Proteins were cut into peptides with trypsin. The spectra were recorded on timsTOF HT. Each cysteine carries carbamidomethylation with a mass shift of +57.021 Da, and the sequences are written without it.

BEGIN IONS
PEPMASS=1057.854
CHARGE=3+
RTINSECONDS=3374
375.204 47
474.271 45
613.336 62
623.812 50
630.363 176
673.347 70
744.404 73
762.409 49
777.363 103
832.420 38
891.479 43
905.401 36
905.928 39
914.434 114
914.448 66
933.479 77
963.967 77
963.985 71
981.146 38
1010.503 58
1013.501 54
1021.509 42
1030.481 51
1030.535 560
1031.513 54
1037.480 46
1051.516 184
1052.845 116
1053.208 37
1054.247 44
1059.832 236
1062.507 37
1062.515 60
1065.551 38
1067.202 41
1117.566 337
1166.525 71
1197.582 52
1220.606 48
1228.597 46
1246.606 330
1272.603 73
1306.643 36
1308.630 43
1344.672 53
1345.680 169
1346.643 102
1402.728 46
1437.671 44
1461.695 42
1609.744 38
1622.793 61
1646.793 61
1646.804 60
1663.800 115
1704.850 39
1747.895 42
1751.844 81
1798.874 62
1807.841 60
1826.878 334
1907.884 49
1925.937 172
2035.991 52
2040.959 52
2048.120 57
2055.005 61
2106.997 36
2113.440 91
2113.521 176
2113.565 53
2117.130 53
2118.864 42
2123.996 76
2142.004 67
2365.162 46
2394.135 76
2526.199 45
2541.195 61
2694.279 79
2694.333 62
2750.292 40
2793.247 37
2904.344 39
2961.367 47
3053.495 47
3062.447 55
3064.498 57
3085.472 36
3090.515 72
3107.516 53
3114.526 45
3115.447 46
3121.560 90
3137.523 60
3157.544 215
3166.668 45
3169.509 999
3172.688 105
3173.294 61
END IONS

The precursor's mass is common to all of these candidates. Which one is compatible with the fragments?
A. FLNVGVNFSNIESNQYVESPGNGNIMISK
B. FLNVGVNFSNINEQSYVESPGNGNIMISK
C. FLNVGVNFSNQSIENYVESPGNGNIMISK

Answer: C
The b and y ions that match come to 19 for A, 19 for B and 22 for C.

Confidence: very strong
Explained peaks: 1030.54 -> y(10), 1117.57 -> y(11), 1826.88 -> b(16), 1246.61 -> y(12), 630.36 -> b(6), 1925.94 -> b(17), 1345.68 -> y(13), 1663.80 -> b(15), 1751.84 -> y(16), 2694.28 -> b(25), 933.48 -> y(9), 2124.00 -> b(19)-H2O, 744.40 -> b(7), 673.35 -> y(13)^2+, 2142.00 -> b(19), 613.34 -> b(6)-NH3, 1798.87 -> a(16), 1646.79 -> b(15)-NH3, 2055.01 -> b(18), 1622.79 -> y(15), 1031.51 -> y(19)-H2O^2+, 1013.50 -> y(10)-NH3, 623.81 -> y(12)^2+, 762.41 -> y(7), 1220.61 -> b(11), 375.20 -> b(3), 1402.73 -> b(13)-H2O, 1228.60 -> y(12)-H2O, 474.27 -> b(4), 891.48 -> b(8)